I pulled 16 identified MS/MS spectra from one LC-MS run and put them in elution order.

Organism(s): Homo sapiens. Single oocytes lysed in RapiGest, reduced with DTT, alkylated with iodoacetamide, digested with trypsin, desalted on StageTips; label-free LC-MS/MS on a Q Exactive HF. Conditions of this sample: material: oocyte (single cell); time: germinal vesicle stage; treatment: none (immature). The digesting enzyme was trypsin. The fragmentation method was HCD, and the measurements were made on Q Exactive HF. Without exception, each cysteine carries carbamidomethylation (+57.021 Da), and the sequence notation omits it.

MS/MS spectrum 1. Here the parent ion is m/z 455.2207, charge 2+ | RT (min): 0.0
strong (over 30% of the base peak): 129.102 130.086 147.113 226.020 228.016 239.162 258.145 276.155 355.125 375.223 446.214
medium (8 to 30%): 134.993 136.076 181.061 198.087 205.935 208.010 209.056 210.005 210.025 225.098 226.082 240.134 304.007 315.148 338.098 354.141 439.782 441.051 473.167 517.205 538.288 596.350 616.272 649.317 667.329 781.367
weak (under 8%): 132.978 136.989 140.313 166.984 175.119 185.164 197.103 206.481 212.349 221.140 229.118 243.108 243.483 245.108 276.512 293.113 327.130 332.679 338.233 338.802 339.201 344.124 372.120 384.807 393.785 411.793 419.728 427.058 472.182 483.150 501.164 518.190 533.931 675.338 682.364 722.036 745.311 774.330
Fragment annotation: [(129.10, "y1-H2O"), (130.09, "y1-NH3"), (136.08, "imm. Y"), (147.11, "y1"), (225.10, "b2-H2O"), (226.08, "b2-NH3"), (229.12, "internal VE"), (243.11, "b2"), (258.15, "y2-H2O"), (276.16, "y2"), (293.11, "internal EY"), (354.14, "b3-H2O"), (355.13, "b3-NH3"), (375.22, "y3"), (446.21, "p-H2O(2+)"), (517.21, "b4-H2O"), (518.19, "b4-NH3"), (538.29, "y4"), (616.27, "b5-H2O"), (649.32, "y5-H2O"), (667.33, "y5"), (745.31, "b6-H2O"), (781.37, "y6")]
Proposed peptide: QNEYVEK, firm
Formula: C39H60N10O15; Mass error: +3.2 ppm; Explained intensity: 49%; Source protein: Inactive protein-arginine deiminase type-6 (PADI6, Q6TGC4)

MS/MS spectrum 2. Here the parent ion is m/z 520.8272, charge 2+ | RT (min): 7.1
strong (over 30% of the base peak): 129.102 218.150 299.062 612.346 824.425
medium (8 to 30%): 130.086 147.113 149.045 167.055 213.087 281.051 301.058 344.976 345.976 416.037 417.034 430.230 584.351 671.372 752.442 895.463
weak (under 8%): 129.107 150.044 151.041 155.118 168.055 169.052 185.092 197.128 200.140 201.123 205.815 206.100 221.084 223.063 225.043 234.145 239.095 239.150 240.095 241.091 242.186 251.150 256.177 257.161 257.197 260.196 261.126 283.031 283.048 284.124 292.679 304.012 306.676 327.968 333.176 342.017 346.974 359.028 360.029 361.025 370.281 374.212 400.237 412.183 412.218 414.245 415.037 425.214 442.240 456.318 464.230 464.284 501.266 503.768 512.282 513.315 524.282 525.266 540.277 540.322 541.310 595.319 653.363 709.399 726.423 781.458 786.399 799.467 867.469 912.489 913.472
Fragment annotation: [(129.10, "y1-H2O"), (130.09, "y1-NH3"), (147.11, "y1"), (242.19, "b2"), (260.20, "y2"), (370.28, "b3"), (400.24, "y7(2+)"), (464.28, "y8(2+)"), (653.36, "y6-H2O"), (671.37, "y6"), (781.46, "b7"), (799.47, "y7")]
Proposed peptide: LKKPDQAIK, good
Formula: C47H85N13O13; Mass error: +0.8 ppm; Explained intensity: 18%; Source protein: Acylamino-acid-releasing enzyme (APEH, P13798)
Likely interfering peptide: VRGEVAPDAK, 2+, precursor 521.29. Ions: y2 218.15, b2 256.18, y3 333.18, y4 430.23, b4 442.24, y5 501.27, b5 541.31, b6 612.35, b7 709.40, y8 786.40, b8 824.43, b9 895.46

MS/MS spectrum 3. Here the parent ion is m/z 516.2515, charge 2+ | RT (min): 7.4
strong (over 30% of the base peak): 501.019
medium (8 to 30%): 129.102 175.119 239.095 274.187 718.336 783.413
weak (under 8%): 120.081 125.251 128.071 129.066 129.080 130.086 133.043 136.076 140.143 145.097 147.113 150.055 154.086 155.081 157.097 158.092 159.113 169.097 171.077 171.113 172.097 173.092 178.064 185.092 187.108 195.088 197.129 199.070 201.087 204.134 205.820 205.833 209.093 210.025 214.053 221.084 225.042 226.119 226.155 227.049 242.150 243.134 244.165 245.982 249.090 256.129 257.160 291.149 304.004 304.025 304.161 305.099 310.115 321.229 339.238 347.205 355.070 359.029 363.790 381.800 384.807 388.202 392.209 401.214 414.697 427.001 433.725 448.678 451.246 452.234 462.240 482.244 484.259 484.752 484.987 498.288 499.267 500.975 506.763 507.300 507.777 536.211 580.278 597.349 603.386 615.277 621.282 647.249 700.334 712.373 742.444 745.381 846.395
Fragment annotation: [(158.09, "y1-NH3"), (175.12, "y1"), (185.09, "b2-CH4SO"), (249.09, "b2"), (256.13, "b3-CH4SO"), (347.21, "y3"), (392.21, "y7(2+)"), (484.26, "y4"), (597.35, "y5"), (712.37, "y6"), (783.41, "y7")]
Proposed peptide: TM(+15.99)ADLHTAR, good
Formula: C41H70N14O15S; Mass error: +1.8 ppm; Explained intensity: 13%; Source protein: Tax1-binding protein 1 (TAX1BP1, Q86VP1)

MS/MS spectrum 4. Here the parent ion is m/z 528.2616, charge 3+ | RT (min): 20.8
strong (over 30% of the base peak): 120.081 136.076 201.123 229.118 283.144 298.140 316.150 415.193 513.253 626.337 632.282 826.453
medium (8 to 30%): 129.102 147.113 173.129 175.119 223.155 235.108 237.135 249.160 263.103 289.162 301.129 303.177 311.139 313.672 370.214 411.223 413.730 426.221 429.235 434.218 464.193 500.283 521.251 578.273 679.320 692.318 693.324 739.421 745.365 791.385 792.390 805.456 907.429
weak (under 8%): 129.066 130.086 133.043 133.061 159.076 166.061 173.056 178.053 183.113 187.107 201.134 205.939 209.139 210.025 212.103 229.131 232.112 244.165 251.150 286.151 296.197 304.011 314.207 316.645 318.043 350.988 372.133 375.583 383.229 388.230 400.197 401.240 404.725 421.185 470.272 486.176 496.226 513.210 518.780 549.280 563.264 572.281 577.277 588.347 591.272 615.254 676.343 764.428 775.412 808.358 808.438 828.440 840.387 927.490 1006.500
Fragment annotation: [(136.08, "imm. Y"), (175.12, "y1"), (229.13, "y2-NH3"), (249.16, "a2"), (286.15, "y3-NH3"), (303.18, "y3"), (434.22, "y4"), (521.25, "y5"), (549.28, "a4"), (572.28, "y11(2+)"), (577.28, "b4"), (578.27, "y6"), (676.34, "b5"), (679.32, "y7"), (775.41, "b6"), (808.36, "y8"), (907.43, "y9"), (1006.50, "y10")]
Proposed peptide: IYYHVVETGSMGAR, good
Formula: C70H107N19O21S; Mass error: +1.3 ppm; Explained intensity: 13%; Source protein: Transmembrane 9 superfamily member 2 (TM9SF2, Q99805)
Likely interfering peptide: DLSLLSHGGR, 2+, precursor 527.79. Ions: b2 229.12, y3 289.16, b3 316.15, y4 426.22, b4 429.24, y5 513.25, y6 626.34, y7 739.42, y8 826.45

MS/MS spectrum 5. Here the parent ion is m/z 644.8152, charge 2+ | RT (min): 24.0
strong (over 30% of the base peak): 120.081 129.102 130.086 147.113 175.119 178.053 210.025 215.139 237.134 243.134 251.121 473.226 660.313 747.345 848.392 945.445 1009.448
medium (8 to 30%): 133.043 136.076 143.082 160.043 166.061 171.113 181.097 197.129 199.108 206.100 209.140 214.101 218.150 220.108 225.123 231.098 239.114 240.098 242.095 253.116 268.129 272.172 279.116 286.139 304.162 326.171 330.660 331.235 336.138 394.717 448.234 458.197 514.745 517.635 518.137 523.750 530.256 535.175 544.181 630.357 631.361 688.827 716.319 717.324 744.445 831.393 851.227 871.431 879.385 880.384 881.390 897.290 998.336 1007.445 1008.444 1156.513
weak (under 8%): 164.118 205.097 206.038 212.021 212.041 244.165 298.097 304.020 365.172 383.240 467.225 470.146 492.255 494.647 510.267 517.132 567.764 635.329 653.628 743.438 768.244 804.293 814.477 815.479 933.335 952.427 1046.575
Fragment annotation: [(133.04, "imm. C(cam)"), (175.12, "y1"), (215.14, "a2"), (225.12, "b2-H2O"), (243.13, "b2"), (268.13, "internal PTS-H2O"), (286.14, "internal PTS"), (326.17, "b3-H2O"), (330.66, "y5(2+)"), (365.17, "y6-H2O(2+)"), (448.23, "y3"), (473.23, "y8(2+)"), (514.75, "y9-H2O(2+)"), (523.75, "y9(2+)"), (660.31, "y5"), (747.35, "y6"), (848.39, "y7"), (945.45, "y8")]
Proposed peptide: ELTPTSPDCLR, firm
Formula: C53H89N15O20S; Mass error: +2.3 ppm; Explained intensity: 28%; Source protein: Piwi-like protein 3 (PIWIL3, Q7Z3Z3)
Likely interfering peptide: MFGAYGEPEER, 2+, precursor 643.28. Ions: b2 279.12, y2 304.16, b3 336.14, y4 530.26, y6 716.32, y7 879.39, y9 1007.45

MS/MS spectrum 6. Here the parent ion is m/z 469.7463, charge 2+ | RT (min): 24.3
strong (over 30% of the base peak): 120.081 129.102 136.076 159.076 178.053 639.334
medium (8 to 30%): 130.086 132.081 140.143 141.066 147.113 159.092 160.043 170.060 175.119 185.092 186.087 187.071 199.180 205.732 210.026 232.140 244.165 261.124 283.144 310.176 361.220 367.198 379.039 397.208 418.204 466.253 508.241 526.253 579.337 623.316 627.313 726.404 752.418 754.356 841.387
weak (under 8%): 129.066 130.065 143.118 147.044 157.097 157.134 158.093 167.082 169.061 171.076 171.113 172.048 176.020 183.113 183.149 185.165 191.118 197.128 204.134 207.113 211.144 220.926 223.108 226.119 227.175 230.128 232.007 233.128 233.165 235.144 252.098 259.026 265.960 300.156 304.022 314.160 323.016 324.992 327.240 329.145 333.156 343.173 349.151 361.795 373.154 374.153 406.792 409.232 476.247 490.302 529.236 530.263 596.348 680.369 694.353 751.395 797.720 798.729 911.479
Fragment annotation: [(129.10, "y1-H2O"), (130.09, "y1-NH3"), (136.08, "imm. Y"), (147.11, "y1"), (159.08, "a2"), (169.06, "b2-H2O"), (187.07, "b2"), (300.16, "b3"), (310.18, "y2"), (397.21, "y3"), (508.24, "y4-H2O"), (526.25, "y4"), (639.33, "y5"), (752.42, "y6")]
Proposed peptide: DALLESYK, firm
Formula: C42H67N9O15; Mass error: +2.5 ppm; Explained intensity: 35%; Source protein: Serine/threonine-protein kinase 31 (STK31, Q9BXU1)

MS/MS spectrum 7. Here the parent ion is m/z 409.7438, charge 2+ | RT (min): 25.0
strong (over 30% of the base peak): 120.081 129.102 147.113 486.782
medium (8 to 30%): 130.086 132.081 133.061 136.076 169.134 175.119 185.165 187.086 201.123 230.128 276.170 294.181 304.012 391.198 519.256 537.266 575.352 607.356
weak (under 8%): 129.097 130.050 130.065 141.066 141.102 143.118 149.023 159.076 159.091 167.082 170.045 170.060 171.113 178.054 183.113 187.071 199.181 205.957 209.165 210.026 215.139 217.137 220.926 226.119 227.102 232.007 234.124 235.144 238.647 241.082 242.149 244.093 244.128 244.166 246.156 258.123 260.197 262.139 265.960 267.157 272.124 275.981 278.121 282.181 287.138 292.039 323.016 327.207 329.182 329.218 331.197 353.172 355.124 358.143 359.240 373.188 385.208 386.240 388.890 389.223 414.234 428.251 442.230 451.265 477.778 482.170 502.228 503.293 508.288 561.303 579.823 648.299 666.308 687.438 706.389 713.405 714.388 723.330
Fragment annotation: [(129.10, "y1-H2O"), (130.09, "y1-NH3"), (147.11, "y1"), (226.12, "b2-H2O"), (227.10, "b2-NH3"), (244.13, "b2"), (260.20, "y2"), (329.22, "a3"), (428.25, "b4")]
Proposed peptide: KDIAMLK, good
Formula: C36H67N9O10S; Mass error: -0.1 ppm; Explained intensity: 18%; Source protein: Ankyrin repeat domain-containing protein 18A (ANKRD18A, Q8IVF6)

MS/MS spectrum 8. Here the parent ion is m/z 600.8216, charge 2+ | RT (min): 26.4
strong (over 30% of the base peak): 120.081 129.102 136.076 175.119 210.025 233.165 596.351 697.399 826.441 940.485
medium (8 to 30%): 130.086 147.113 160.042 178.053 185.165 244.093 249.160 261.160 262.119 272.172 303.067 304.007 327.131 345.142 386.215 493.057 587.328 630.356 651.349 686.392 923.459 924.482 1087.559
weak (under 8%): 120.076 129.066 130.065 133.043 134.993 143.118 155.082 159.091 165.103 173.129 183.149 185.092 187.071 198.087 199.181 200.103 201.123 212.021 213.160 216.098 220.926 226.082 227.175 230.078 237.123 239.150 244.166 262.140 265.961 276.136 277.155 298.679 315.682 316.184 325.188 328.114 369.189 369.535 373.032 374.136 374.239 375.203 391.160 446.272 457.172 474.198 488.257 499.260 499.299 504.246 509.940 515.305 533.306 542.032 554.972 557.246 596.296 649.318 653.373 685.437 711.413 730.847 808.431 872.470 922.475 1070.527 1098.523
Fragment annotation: [(120.08, "imm. F"), (175.12, "y1"), (216.10, "internal NE-CO"), (226.08, "internal NE-H2O"), (233.17, "a2"), (244.09, "internal NE"), (261.16, "b2"), (262.12, "internal FN"), (272.17, "y2"), (298.68, "y5(2+)"), (325.19, "internal PIN"), (327.13, "internal NET-H2O"), (345.14, "internal NET"), (369.19, "y3-NH3"), (375.20, "b3"), (386.22, "y3"), (391.16, "internal FNE"), (499.30, "y4"), (504.25, "b4"), (596.35, "y5"), (697.40, "y6"), (808.43, "y7-H2O"), (826.44, "y7"), (922.48, "y8-H2O"), (923.46, "y8-NH3"), (940.49, "y8"), (1070.53, "y9-NH3"), (1087.56, "y9")]
Proposed peptide: IFNETPINPR, firm
Formula: C54H85N15O16; Mass error: -1.0 ppm; Explained intensity: 53%; Source protein: Coatomer subunit gamma-2 (COPG2, Q9UBF2)

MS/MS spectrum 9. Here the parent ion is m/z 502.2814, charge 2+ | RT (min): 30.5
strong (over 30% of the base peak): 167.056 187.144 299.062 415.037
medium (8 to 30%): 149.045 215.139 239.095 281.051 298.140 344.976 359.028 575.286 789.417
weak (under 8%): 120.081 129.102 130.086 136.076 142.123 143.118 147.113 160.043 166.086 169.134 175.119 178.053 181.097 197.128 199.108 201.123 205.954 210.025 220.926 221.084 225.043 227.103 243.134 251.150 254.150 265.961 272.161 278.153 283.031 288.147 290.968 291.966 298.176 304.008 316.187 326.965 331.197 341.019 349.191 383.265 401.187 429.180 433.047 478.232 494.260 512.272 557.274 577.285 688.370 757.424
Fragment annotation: [(129.10, "y1-H2O"), (130.09, "y1-NH3"), (147.11, "y1"), (187.14, "a2"), (197.13, "b2-H2O"), (215.14, "b2"), (278.15, "y2"), (288.15, "y5(2+)"), (298.14, "internal PEA"), (298.18, "b3-H2O"), (316.19, "b3"), (349.19, "y3"), (429.18, "internal PEAM"), (478.23, "y4"), (557.27, "y5-H2O"), (575.29, "y5"), (688.37, "y6"), (789.42, "y7")]
Proposed peptide: TLTLPEAMK, firm
Formula: C44H78N10O14S; Mass error: +6.3 ppm; Explained intensity: 33%; Source protein: Zona pellucida sperm-binding protein 2 (ZP2, Q05996)

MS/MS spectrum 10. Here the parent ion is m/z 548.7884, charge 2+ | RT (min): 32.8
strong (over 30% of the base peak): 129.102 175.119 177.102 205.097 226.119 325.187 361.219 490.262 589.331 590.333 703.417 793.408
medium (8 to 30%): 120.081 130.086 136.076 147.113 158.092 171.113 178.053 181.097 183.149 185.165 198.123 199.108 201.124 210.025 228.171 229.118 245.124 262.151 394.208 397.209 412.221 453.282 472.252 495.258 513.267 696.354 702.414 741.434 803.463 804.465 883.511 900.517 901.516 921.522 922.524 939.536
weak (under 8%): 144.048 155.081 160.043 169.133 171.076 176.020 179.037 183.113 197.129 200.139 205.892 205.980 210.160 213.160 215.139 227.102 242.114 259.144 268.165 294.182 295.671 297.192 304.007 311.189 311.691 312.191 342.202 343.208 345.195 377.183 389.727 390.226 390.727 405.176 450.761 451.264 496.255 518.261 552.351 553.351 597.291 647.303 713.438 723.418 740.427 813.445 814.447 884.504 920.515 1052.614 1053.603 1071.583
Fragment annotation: [(120.08, "imm. F"), (129.10, "y1-H2O"), (130.09, "y1-NH3"), (136.08, "imm. Y"), (147.11, "y1"), (177.10, "a2"), (205.10, "b2"), (397.21, "y7(2+)"), (696.35, "y6"), (793.41, "y7")]
Proposed peptide: GFVPGSYLEK, good
Formula: C52H77N11O15; Mass error: +2.0 ppm; Explained intensity: 21%; Source protein: Proline-serine-threonine phosphatase-interacting protein 1 (PSTPIP1, O43586)

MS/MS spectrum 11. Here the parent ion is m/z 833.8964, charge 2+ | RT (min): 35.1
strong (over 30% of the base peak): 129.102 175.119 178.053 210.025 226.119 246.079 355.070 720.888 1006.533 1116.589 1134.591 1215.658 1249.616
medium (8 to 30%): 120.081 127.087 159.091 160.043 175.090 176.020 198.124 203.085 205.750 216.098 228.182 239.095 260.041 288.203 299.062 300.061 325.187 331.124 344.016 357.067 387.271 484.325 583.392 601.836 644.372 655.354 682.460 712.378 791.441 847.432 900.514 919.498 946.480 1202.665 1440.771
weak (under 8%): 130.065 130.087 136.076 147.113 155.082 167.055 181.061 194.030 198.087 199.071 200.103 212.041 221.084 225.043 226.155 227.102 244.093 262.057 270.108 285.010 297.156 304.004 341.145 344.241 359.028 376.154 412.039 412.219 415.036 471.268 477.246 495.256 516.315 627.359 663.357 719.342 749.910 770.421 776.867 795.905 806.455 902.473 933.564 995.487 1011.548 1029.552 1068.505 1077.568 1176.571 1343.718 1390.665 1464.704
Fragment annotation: [(120.08, "imm. F"), (175.09, "a2"), (175.12, "y1"), (198.09, "internal GAS-H2O"), (203.09, "b2"), (216.10, "internal GAS"), (244.09, "internal DGA"), (288.20, "y2"), (331.12, "internal SQD"), (387.27, "y3"), (495.26, "y8-NH3(2+)"), (516.32, "y4"), (644.37, "y5"), (791.44, "y6"), (902.47, "y7-NH3"), (919.50, "y7"), (1006.53, "y8"), (1077.57, "y9"), (1116.59, "y10-H2O"), (1134.59, "y10"), (1249.62, "y11"), (1464.70, "y13")]
Proposed peptide: AMSQDGASQFQEVIR, firm
Formula: C69H111N21O25S; Mass error: +0.1 ppm; Explained intensity: 25%; Source protein: UTP--glucose-1-phosphate uridylyltransferase (UGP2, Q16851)

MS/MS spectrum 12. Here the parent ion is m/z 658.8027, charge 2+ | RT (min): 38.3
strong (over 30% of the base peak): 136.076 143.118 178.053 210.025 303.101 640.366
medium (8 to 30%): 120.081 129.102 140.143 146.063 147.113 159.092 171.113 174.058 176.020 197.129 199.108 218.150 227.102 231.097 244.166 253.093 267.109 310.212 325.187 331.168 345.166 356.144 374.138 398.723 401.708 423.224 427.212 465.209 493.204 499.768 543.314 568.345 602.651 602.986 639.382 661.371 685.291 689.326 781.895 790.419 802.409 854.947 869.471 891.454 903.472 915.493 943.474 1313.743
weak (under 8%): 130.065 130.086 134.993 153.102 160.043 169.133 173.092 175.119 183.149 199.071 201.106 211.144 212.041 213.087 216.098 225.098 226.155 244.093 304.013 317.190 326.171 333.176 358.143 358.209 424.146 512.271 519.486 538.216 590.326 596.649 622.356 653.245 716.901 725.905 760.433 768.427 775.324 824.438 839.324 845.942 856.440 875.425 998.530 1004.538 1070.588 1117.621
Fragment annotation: [(129.10, "y1-H2O"), (130.09, "y1-NH3"), (146.06, "a1"), (147.11, "y1"), (174.06, "b1"), (218.15, "y2"), (303.10, "b2"), (333.18, "y3"), (374.14, "b3"), (543.31, "y5"), (622.36, "y6-H2O"), (640.37, "y6"), (856.44, "y8"), (943.47, "y9")]
Proposed peptide: (+42.01)-MEASSEPPLDAK, good
Formula: C55H89N13O22S; Mass error: -4.4 ppm; Explained intensity: 20%; Source protein: COMM domain-containing protein 6 (COMMD6, Q7Z4G1)

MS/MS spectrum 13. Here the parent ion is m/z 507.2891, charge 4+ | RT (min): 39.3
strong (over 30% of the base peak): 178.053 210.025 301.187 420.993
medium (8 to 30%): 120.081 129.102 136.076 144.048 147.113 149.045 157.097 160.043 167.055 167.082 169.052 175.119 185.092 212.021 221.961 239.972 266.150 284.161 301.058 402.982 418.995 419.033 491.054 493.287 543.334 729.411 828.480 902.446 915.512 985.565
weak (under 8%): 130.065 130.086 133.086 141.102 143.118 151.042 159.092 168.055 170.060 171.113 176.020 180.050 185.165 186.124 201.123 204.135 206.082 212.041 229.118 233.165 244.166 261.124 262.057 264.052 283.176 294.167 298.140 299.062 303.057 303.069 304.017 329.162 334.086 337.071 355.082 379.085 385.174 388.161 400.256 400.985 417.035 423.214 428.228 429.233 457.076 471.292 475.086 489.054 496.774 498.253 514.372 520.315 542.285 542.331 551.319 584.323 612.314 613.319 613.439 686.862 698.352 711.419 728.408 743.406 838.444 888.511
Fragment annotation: [(120.08, "imm. F"), (129.10, "y1-H2O"), (130.09, "y1-NH3"), (136.08, "imm. Y"), (147.11, "y1"), (261.12, "y2-NH3"), (298.14, "b3-NH3"), (429.23, "y10(3+)"), (493.29, "y8(2+)"), (551.32, "b14(3+)"), (686.86, "y11(2+)"), (743.41, "y12(2+)"), (888.51, "y7"), (985.57, "y8")]
Proposed peptide: KADLILSYHPPIFRPMK, good
Formula: C96H152N24O22S; Mass error: +1.9 ppm; Explained intensity: 13%; Source protein: NIF3-like protein 1 (NIF3L1, Q9GZT8)

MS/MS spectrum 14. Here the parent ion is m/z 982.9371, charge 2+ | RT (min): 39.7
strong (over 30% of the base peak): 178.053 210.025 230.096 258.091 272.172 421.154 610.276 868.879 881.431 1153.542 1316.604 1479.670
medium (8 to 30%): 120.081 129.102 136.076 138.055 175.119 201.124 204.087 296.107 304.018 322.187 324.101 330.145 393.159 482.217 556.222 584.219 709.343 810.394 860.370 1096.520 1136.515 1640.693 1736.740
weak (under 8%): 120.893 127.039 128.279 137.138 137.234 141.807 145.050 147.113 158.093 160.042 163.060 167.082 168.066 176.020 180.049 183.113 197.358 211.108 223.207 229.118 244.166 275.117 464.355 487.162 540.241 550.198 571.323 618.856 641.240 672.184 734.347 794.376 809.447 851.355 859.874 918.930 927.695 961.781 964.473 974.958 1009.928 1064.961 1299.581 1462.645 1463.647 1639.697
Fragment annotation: [(120.08, "imm. F"), (136.08, "imm. Y"), (158.09, "y1-NH3"), (175.12, "y1"), (201.12, "a2"), (211.11, "b2-H2O"), (229.12, "b2"), (230.10, "internal PC-CO"), (258.09, "internal PC"), (296.11, "internal CY-CO"), (322.19, "y2"), (324.10, "internal CY"), (421.15, "internal PCY"), (482.22, "y3"), (487.16, "internal CYY"), (584.22, "internal PCYY"), (610.28, "y4"), (641.24, "internal PCYYG"), (709.34, "y5"), (810.39, "y6"), (859.87, "y14-H2O(2+)"), (860.37, "y14-NH3(2+)"), (868.88, "y14(2+)"), (881.43, "y7"), (964.47, "y8-H2O"), (1096.52, "y9"), (1136.52, "y10-NH3"), (1153.54, "y10"), (1299.58, "y11-NH3"), (1316.60, "y11"), (1462.65, "y12-NH3"), (1463.65, "y12-NH3 iso1"), (1479.67, "y12"), (1639.70, "y13"), (1640.69, "y13 iso1"), (1736.74, "y14")]
Proposed peptide: EVPCYYGNTATVQCFR, firm
Formula: C85H125N23O27S2; Mass error: +2.0 ppm; Explained intensity: 68%; Source protein: Zona pellucida sperm-binding protein 1 (ZP1, P60852)

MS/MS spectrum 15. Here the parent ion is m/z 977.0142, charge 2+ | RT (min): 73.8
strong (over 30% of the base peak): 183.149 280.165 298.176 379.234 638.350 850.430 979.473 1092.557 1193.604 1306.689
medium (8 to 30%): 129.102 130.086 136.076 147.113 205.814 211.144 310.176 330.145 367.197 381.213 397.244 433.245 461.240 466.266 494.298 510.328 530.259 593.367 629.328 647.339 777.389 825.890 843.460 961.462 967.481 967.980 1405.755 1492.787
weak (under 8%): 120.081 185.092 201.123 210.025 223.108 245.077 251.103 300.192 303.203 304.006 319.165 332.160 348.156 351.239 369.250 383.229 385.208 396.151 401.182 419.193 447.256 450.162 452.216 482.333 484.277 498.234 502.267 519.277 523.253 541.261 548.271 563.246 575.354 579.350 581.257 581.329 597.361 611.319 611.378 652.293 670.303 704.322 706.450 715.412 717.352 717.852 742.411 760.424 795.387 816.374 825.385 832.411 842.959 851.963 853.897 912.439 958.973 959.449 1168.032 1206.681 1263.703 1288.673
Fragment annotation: [(129.10, "y1-H2O"), (130.09, "y1-NH3"), (136.08, "imm. Y"), (147.11, "y1"), (183.15, "internal PL-CO"), (185.09, "internal SP"), (201.12, "internal LS"), (211.14, "internal PL"), (223.11, "a2"), (251.10, "b2"), (280.17, "internal SPL-H2O"), (298.18, "internal SPL"), (300.19, "internal LSV"), (310.18, "y2"), (330.15, "b3-H2O"), (348.16, "b3"), (381.21, "y3"), (385.21, "internal SPLS"), (397.24, "internal PLSV"), (433.25, "a4"), (461.24, "b4"), (494.30, "y4"), (510.33, "internal PLSVL"), (530.26, "b5-H2O"), (541.26, "internal PDGSIA"), (548.27, "b5"), (581.33, "y5"), (611.38, "internal PLSVLT"), (629.33, "b6-H2O"), (638.35, "y6"), (647.34, "b6"), (742.41, "b7-H2O"), (760.42, "b7"), (842.96, "y16-H2O(2+)"), (843.46, "b8-H2O"), (850.43, "y8"), (851.96, "y16(2+)"), (961.46, "y9-H2O"), (979.47, "y9"), (1092.56, "y10"), (1193.60, "y11"), (1288.67, "y12-H2O"), (1306.69, "y12"), (1405.76, "y13"), (1492.79, "y14")]
Proposed peptide: YSPLSVLTIEPDGSIAYK, firm
Formula: C90H141N19O29; Mass error: -0.2 ppm; Explained intensity: 71%; Source protein: Growth/differentiation factor 9 (GDF9, O60383)

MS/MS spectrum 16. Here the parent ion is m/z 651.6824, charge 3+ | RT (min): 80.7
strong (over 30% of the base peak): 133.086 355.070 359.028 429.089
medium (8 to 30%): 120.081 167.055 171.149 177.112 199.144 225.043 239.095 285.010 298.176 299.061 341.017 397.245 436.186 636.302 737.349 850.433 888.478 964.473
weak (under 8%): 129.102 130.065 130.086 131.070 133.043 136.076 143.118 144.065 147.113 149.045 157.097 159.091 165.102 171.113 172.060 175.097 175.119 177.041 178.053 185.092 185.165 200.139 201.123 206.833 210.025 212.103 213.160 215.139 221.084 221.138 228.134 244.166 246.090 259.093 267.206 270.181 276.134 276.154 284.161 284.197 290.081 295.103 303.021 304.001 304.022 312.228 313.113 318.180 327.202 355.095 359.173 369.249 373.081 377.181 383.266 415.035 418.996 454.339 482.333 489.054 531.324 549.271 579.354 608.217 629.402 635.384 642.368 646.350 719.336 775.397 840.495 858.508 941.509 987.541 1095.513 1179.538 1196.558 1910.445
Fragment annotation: [(120.08, "imm. F"), (129.10, "y1-H2O"), (130.09, "y1-NH3"), (133.04, "imm. C(cam)"), (147.11, "y1"), (171.15, "a2"), (199.14, "b2"), (270.18, "internal VLG"), (276.15, "y2"), (284.20, "internal LGI"), (312.23, "b3"), (318.18, "internal GIF"), (359.17, "internal MNL"), (369.25, "b4"), (377.18, "internal FQT"), (383.27, "internal VLGI"), (436.19, "y3"), (454.34, "a5"), (482.33, "b5"), (549.27, "y4"), (629.40, "b6"), (636.30, "y5"), (719.34, "y6-H2O"), (737.35, "y6"), (840.50, "b8-H2O"), (850.43, "y7"), (858.51, "b8"), (964.47, "y8"), (1095.51, "y9"), (1179.54, "y10-NH3"), (1196.56, "y10")]
Proposed peptide: VVLGIFQTMNLTSLCEK, good
Formula: C86H145N21O26S2; Mass error: +7.3 ppm; Explained intensity: 30%; Source protein: NACHT, LRR and PYD domains-containing protein 13 (NLRP13, Q86W25)